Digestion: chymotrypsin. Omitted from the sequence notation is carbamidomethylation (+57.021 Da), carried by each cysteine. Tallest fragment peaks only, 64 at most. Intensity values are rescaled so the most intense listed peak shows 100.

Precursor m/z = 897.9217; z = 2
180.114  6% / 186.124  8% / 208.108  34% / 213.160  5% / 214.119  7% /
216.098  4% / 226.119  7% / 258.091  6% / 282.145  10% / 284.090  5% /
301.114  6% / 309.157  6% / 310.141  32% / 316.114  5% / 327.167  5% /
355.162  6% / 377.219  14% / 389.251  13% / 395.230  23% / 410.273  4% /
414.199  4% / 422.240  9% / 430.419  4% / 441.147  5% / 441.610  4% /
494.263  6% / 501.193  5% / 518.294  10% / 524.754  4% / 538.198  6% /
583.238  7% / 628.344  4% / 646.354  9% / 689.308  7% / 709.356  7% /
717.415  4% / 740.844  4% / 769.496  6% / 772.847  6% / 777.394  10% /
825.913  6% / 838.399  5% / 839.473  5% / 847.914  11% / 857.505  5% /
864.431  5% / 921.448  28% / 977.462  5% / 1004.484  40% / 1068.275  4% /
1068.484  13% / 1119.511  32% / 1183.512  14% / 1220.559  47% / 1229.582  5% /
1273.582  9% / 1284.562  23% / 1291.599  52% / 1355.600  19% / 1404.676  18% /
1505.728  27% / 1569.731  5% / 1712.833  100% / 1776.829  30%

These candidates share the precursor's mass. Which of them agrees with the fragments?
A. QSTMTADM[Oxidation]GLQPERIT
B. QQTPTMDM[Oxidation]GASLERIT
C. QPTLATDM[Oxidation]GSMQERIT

Option C. Matched b and y ion counts: 4 for A, 3 for B and 14 for C.

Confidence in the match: 0.99
Assignments: 389.251 = y3, 518.294 = y4, 646.354 = y5, 777.394 = y6, 864.431 = y7, 921.448 = y8, 1068.484 = y9, 1183.512 = y10, 1284.562 = y11, 1355.600 = y12, 1569.731 = y14, 226.119 = b2, 327.167 = b3, 838.399 = b15 2+, 628.344 = y5-H2O, 1004.484 = y9-CH4SO, 1119.511 = y10-CH4SO, 1220.559 = y11-CH4SO, 1291.599 = y12-CH4SO, 1404.676 = y13-CH4SO, 1505.728 = y14-CH4SO, 208.108 = b2-H2O, 309.157 = b3-H2O, 310.141 = b3-NH3, 422.240 = b4-H2O, 494.263 = b5-NH3, 709.356 = b7-H2O, 772.847 = b14-H2O 2+